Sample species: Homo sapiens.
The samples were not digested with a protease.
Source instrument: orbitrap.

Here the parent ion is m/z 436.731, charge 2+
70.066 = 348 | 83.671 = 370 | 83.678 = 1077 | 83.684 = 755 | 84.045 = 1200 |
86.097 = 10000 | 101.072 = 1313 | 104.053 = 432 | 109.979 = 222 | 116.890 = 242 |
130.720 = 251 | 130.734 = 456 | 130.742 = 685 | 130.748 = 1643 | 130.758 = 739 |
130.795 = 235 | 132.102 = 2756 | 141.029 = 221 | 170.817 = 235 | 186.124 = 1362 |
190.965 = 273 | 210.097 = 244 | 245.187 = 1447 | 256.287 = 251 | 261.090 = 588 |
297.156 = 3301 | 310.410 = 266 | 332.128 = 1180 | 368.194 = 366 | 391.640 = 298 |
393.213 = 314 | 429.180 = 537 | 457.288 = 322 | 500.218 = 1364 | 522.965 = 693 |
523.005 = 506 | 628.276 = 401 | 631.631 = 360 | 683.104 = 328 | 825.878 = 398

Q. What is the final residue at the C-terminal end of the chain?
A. Leucine or isoleucine, i.e. L/I.

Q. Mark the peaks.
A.
70.066,immonium P
84.045,immonium E-H2O
86.097,immonium L/I
101.072,immonium Q
104.053,immonium M
132.102,y1
245.187,y2
261.090,b2
297.156,internal-PAQ
332.128,b3
368.194,internal-APAQ
429.180,b4
500.218,b5
628.276,b6

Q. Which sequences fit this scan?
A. MEAPAQLL - firm

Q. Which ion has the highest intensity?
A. m/z 86.097 is assigned as immonium L/I, that is, the immonium ion of leucine or isoleucine.

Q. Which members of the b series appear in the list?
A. b2, b3, b4, b5 and b6.

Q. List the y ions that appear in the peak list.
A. y1 and y2.

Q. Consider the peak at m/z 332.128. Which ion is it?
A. m/z 332.128 is identified as b3, representing the first 3 residues (MEA), charge 1+.